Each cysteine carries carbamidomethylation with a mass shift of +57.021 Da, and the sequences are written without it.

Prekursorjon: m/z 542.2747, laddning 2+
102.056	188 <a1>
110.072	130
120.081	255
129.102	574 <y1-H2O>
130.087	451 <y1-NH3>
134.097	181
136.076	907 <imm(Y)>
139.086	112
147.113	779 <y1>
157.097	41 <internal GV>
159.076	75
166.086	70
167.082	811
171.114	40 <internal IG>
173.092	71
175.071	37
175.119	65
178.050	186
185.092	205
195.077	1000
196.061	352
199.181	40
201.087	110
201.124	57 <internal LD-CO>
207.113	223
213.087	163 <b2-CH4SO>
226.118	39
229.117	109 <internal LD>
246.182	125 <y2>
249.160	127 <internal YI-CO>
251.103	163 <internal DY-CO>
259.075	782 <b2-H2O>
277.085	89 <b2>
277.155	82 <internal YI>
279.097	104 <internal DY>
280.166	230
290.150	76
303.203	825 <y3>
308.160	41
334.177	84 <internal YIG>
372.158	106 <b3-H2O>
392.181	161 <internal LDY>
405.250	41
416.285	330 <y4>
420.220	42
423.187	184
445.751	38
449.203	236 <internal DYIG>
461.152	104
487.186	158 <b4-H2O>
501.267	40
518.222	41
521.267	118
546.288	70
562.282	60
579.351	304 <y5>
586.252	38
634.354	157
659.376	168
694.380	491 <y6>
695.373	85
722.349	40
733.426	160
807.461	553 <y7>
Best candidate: EM[+15.9949]LDYIGVK (confident)
Modified residues: oxidation on M2
Share of listed intensity explained: 58%
Cleavages seen: 7 of 8
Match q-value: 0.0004
Source protein: Glycine dehydrogenase subunit 1 (gcvP1, S5ZVJ8)
Position in protein: 14-22
Precursor neutral mass: 1082.535 Da
Residues whose order the peaks leave open: E1-M2

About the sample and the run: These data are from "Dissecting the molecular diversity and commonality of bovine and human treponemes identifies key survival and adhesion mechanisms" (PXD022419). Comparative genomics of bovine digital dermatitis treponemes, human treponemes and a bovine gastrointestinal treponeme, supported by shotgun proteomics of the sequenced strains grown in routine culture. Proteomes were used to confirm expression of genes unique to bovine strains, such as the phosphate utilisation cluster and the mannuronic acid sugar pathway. Experimental condition: organism: Treponema pedis; material: cell pellet. Enzymatic digestion was performed using trypsin. Acquisition was done on Q Exactive.